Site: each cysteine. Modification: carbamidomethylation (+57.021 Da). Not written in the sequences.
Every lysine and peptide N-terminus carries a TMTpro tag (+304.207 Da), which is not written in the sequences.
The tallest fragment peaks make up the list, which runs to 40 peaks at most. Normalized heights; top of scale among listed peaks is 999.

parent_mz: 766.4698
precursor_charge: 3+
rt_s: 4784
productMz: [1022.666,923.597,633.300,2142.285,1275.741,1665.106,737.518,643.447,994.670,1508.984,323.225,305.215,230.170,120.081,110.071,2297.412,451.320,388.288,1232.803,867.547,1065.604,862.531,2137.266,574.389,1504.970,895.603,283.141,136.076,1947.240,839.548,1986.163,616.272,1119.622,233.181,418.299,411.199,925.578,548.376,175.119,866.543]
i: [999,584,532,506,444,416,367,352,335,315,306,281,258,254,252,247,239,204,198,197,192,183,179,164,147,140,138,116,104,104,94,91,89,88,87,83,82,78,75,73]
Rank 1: KWVPIKPGQQGF, probability 99%
Chemical formula: C91[13C]21H176N20[15N]6O24
Precursor error: -0.1 ppm
Bond coverage: 6 of 11
Order not fixed by the main ion series: P4-I5, P7-Q9, Q10-F12
Peaks accounted for: {"633.300": "y6", "1065.604": "y7", "1275.741": "y9", "737.518": "b1", "923.597": "b2", "1022.666": "b3", "1232.803": "b5", "1665.106": "b6", "1947.240": "b9", "616.272": "y6-17", "895.603": "a2", "994.670": "a3", "2297.412": "p", "283.141": "internal PGQ", "411.199": "internal PGQQ", "643.447": "internal PIK", "925.578": "internal PIKPGQ", "120.081": "immonium F", "305.215": "cleaved tag"}

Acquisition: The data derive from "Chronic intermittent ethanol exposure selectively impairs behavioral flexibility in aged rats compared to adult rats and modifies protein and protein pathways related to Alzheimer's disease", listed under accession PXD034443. Biological source: Rattus norvegicus. Sample details: material: hippocampus; time: young adult (8 weeks old at start); tmt mix: ethanol gavage and water gavage rats; fraction: 3. Enzyme used for proteolysis: trypsin. Instrument of acquisition: Q Exactive HF.